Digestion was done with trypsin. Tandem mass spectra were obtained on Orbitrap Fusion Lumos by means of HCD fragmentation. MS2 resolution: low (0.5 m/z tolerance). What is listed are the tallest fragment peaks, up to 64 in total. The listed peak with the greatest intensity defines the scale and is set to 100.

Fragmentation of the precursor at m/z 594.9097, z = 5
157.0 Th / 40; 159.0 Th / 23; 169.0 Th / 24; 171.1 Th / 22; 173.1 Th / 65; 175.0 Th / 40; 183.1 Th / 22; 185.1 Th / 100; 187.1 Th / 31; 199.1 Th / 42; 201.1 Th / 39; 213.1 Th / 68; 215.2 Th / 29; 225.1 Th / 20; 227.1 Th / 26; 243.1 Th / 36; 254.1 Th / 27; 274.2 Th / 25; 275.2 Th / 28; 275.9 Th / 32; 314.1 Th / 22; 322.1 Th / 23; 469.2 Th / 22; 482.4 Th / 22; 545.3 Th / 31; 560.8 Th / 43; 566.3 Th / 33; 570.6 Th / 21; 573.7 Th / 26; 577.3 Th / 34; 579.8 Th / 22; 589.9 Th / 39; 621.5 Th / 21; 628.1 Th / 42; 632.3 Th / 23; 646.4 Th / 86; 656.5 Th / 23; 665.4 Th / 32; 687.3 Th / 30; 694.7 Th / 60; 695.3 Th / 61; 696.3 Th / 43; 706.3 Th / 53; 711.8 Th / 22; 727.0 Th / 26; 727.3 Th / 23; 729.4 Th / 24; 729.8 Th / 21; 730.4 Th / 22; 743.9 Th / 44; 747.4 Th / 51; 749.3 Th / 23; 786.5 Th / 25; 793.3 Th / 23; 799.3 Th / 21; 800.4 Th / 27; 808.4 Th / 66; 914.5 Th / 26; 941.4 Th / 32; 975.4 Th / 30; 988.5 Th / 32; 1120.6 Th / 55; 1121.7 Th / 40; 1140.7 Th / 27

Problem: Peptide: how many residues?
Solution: Residue count: 25.

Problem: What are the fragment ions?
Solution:
| m/z | ion |
|---|---|
| 175.0 | y1 +R |
| 566.3 | y4 +FLM |
| 695.3 | y5 +E |
| 808.4 | y6 +L |
| 1120.6 | y9 +PSK |
| 560.8 | y9^2+ |
| 800.4 | y13^2+ |
| 579.8 | y14^3+ +H |
| 941.4 | y16^2+ +GS |
| 665.4 | y17^3+ +L |
| 694.7 | y18^3+ +S |
| 727.0 | y19^3+ +P |
| 577.3 | b4 |
| 706.3 | b5 +E |
| 793.3 | b6 +S |
| 729.8 | b13^2+ |
| 159.0 | imm W |
| 1121.7 | y9 M+1 |

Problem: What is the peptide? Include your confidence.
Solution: KVWYESPSLGSHSTYKPSKLEFLMR
Probability: 0.99